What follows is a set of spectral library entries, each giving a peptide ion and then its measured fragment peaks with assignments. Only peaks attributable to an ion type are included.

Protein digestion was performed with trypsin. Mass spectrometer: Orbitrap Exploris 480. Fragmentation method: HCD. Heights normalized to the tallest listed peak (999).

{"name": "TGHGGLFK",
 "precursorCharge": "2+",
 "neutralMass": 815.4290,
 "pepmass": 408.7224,
 "mz": [110.071, 120.081, 129.102, 130.086, 131.081, 147.113, 159.076, 195.088, 228.133, 252.108, 278.123, 294.181, 296.135, 329.687, 358.198, 365.191, 399.717, 464.286, 495.264, 505.253, 521.308, 523.262, 652.314, 658.367, 670.329],
 "rel_int": [525, 412, 999, 404, 57, 558, 97, 80, 80, 40, 49, 145, 147, 824, 298, 81, 141, 43, 54, 62, 354, 228, 65, 115, 93],
 "ion": ["imm. H", "imm. F", "y1-H2O", "y1-NH3", "a2", "y1", "b2", "GH internal", "GGL internal", "GHG internal", "b3-H2O", "y2", "b3", "y6++", "y7++", "HGGL internal", "precursor-H2O++", "y4", "a6", "b6-H2O", "y5", "b6", "b7-H2O", "y6", "b7"]}
Conf.: very high

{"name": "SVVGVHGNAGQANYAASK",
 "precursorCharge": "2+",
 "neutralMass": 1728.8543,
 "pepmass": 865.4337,
 "mz": [110.071, 129.102, 130.086, 136.075, 147.112, 159.112, 187.107, 216.134, 234.144, 286.176, 305.181, 325.186, 343.197, 376.219, 414.271, 424.253, 442.265, 503.757, 539.280, 551.330, 561.319, 579.325, 596.297, 644.804, 653.325, 669.317, 677.827, 694.337, 713.347, 722.848, 750.389, 763.377, 763.877, 772.383, 821.425, 856.427, 856.923, 878.442, 909.440, 980.480, 1006.502, 1077.542, 1094.521, 1151.542, 1191.584, 1271.572, 1288.599, 1354.652, 1425.684, 1444.686, 1496.720, 1583.752],
 "rel_int": [185, 200, 55, 125, 187, 131, 256, 77, 486, 79, 366, 139, 395, 304, 111, 83, 123, 73, 189, 137, 54, 376, 161, 999, 143, 59, 291, 107, 87, 443, 114, 52, 64, 634, 191, 395, 619, 59, 218, 147, 162, 209, 204, 810, 253, 65, 767, 165, 251, 157, 239, 72],
 "ion": ["imm. H", "y1-H2O", "y1-NH3", "imm. Y", "y1", "a2", "b2", "y2-H2O", "y2", "b3", "y3", "b4-H2O", "b4", "y4", "a5", "b5-H2O", "b5", "b11++", "y5", "a6", "b6-H2O", "b6", "b13++", "y13++", "y6", "b14-NH3++", "b14++", "y14++", "b15++", "y15++", "b8", "y16-H2O++", "y16-H2O++ isotope", "y16++", "b9", "precursor-H2O++", "precursor-NH3++", "b10", "y9", "y10", "b11", "b12", "y11", "y12", "b13", "y13-NH3", "y13", "b14", "b15", "y15", "b16", "b17"]}
Conf.: very high

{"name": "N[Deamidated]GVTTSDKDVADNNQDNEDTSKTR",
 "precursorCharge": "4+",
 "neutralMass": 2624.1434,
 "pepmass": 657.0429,
 "mz": [145.061, 173.055, 203.102, 244.128, 272.123, 276.167, 296.673, 355.161, 373.171, 475.729, 491.295, 533.244, 588.760, 592.345, 597.272, 645.781, 646.286, 654.292, 702.800, 707.371, 711.315, 717.981, 751.663, 760.314, 768.827, 785.350, 795.833, 804.349, 818.380, 836.410, 837.387, 853.884, 911.394, 919.401, 933.423, 950.451, 1018.466, 1065.478, 1076.475],
 "rel_int": [128, 274, 153, 472, 364, 231, 103, 137, 180, 252, 110, 356, 256, 192, 217, 100, 104, 253, 121, 283, 307, 200, 409, 193, 388, 999, 206, 477, 189, 158, 141, 97, 164, 297, 169, 246, 153, 345, 111],
 "ion": ["a2", "b2", "TT internal", "a3", "b3", "y2", "y5++", "b4-H2O", "b4", "y8++", "y4", "y9++", "y10-NH3++", "y5", "y10++", "y11-NH3++", "y11-NH3++ isotope", "y11++", "y12-NH3++", "y6", "y12++", "y19+++", "y20+++", "y13-NH3++", "y13++", "y21+++", "y14-NH3++", "y14++", "y22+++", "y7", "y23+++", "y15++", "y16++", "b9", "y8-NH3", "y8", "b10", "y9", "y19++"]}
Conf.: very high

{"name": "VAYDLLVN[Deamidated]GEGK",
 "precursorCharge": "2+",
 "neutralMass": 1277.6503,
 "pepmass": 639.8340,
 "mz": [102.055, 129.102, 130.086, 136.075, 143.118, 147.113, 171.112, 244.094, 390.199, 505.223, 604.293, 631.323, 717.380, 830.464, 945.489, 1108.539],
 "rel_int": [211, 999, 278, 911, 384, 576, 405, 147, 182, 440, 404, 178, 345, 232, 286, 404],
 "ion": ["imm. E", "y1-H2O", "y1-NH3", "imm. Y", "a2", "y1", "b2", "GEG internal", "y4", "y5", "y6", "precursor-NH3++", "y7", "y8", "y9", "y10"]}
Conf.: very high